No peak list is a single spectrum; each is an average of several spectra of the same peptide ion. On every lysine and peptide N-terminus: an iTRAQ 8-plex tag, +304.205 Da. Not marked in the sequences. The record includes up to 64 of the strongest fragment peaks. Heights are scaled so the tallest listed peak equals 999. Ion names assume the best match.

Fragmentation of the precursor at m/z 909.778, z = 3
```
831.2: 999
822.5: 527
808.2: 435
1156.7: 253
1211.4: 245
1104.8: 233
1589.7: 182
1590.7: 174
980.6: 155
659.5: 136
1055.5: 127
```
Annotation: 659.5 = y6 | 822.5 = y7 +Y | 980.6 = y9 +SA | 1589.7 = b11 | 831.2 = b12^2+ +A | 1156.7 = b7-NH3 | 1211.4 = b19-H2O^2+ | 1590.7 = b11 M+1
Peptide: QDFESDFIFGVASSAYQIEGGR
ID confidence: 60%

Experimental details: The sample comes from Arabidopsis thaliana. Dissociation method: CID. Fragment masses are of low resolution, good to about 0.5 m/z.